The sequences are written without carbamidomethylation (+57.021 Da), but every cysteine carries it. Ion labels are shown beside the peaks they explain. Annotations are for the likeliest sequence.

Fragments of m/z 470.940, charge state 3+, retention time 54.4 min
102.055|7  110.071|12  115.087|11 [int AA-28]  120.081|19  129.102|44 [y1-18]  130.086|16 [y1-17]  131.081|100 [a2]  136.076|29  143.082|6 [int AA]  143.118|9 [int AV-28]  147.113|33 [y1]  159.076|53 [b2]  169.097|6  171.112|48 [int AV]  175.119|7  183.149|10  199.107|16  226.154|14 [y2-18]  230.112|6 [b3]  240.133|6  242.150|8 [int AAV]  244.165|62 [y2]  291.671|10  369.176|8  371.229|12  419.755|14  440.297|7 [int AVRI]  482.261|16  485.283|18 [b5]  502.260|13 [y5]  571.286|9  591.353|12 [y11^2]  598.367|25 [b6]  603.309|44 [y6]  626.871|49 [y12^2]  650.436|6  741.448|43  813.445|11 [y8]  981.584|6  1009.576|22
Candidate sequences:
- SAAVRIPITGSNPK 99%
Chemical formula: C61H107N19O19
Backbone bonds with an ion: 8 of 13
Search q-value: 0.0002
Residues whose order the peaks leave open: S1-A2, V4-R5, P7-I8, G10-N12

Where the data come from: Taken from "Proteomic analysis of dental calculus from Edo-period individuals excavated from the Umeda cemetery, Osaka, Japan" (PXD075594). Recorded for this sample: organism: Homo sapiens; material: dental calculus (archaeological). Digestion: trypsin. Fragmentation: HCD; instrument: Q Exactive Plus.